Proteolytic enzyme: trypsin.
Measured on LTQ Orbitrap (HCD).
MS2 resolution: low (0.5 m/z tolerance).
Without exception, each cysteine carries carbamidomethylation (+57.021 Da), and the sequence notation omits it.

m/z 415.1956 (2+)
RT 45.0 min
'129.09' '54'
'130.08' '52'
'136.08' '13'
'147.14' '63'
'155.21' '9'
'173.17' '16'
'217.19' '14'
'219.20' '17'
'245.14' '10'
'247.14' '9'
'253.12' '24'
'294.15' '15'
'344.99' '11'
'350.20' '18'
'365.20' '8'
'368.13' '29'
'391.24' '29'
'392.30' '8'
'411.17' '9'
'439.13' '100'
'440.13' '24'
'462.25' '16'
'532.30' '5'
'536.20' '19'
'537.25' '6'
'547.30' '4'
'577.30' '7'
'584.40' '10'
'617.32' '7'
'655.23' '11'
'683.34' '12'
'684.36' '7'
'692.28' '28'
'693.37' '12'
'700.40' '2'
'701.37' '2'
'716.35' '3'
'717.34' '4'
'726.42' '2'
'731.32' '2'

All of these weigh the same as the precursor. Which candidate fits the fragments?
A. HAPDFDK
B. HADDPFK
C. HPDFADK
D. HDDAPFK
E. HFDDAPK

D
Counting the matched b and y ions gives 3 for A, 7 for B, 4 for C, 11 for D and 3 for E.

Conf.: almost certain, 99%
Matched peaks: 129.09 (y1-H2O), 147.14 (y1), 253.12 (b2), 294.15 (y2), 350.20 (b3-H2O), 368.13 (b3), 391.24 (y3), 392.30 (y3 isotope), 411.17 (a4), 439.13 (b4), 440.13 (b4 isotope), 462.25 (y4), 536.20 (b5), 537.25 (b5 isotope), 577.30 (y5), 655.23 (a6), 683.34 (b6), 692.28 (y6), 693.37 (y6 isotope)